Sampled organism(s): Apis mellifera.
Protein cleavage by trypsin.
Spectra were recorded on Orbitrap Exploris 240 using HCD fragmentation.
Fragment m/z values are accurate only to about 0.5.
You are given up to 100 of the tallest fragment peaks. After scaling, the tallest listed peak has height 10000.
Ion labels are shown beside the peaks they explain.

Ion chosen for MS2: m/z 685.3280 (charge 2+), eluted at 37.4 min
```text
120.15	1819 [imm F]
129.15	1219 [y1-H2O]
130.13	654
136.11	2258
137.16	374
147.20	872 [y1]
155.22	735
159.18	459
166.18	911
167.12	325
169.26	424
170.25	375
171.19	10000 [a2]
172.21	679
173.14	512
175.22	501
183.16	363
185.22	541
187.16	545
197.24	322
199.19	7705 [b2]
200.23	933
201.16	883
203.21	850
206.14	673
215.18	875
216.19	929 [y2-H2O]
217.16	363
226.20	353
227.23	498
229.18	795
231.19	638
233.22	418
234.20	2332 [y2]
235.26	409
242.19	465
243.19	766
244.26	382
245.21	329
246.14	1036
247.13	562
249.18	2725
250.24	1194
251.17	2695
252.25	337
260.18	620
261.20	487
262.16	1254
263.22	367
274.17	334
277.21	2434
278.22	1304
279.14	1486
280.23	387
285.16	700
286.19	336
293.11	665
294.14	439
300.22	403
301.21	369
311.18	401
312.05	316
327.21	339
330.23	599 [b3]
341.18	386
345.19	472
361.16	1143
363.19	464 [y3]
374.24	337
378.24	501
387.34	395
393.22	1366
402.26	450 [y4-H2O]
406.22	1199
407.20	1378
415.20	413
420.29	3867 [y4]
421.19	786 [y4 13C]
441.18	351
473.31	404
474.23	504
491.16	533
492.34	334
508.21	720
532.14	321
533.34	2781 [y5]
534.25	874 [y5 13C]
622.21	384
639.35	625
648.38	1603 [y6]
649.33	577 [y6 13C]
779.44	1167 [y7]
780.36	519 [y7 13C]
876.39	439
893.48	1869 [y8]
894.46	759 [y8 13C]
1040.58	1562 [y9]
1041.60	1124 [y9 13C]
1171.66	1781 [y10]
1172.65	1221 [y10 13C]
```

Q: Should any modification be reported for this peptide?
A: The answer is no.

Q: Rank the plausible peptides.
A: VVMFNMDIGESK
Estimated confidence: confident, 99%
Could also be: none close

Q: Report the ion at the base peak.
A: m/z: 171.19 | Ion: a2 | Description: the first 2 residues (VV), charge 1+, minus CO

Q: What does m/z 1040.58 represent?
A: The peak at m/z 1040.58 is assigned to y9, which represents the last 9 residues (FNMDIGESK), charge 1+.